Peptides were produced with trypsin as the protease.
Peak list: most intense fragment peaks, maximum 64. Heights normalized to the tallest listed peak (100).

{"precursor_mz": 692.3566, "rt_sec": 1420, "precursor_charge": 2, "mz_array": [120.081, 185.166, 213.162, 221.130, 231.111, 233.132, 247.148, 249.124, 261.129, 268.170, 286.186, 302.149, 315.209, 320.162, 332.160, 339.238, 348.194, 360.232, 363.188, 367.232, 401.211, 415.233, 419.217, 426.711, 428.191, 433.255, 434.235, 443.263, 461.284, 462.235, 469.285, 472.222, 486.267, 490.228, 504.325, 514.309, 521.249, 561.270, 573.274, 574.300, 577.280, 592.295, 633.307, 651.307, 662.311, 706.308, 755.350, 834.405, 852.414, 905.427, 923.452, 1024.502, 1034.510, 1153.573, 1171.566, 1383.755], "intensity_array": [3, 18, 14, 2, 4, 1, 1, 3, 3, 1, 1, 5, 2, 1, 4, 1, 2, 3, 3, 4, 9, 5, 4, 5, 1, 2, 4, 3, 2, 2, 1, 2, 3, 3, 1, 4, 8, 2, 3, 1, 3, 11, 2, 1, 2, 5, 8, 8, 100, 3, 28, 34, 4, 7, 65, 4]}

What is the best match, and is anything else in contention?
{"LVFTAPYTTAGDK": 0.99}

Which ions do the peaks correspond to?
120.081 imm F; 185.166 a2; 213.162 b2; 221.130 int(FT-28); 247.148 int(VF); 249.124 int(FT); 302.149 int(FTA-18); 320.162 int(FTA); 332.160 int(APY); 348.194 int(VFT); 360.232 b3; 426.711 y8^2; 443.263 b4-18; 461.284 b4; 462.235 y9^2; 514.309 b5-18; 577.280 y11-18^2; 592.295 y6; 755.350 y7; 834.405 y8-18; 852.414 y8; 905.427 y9-18; 923.452 y9; 1024.502 y10; 1153.573 y11-18; 1171.566 y11

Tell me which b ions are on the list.
b2, b3 and b4.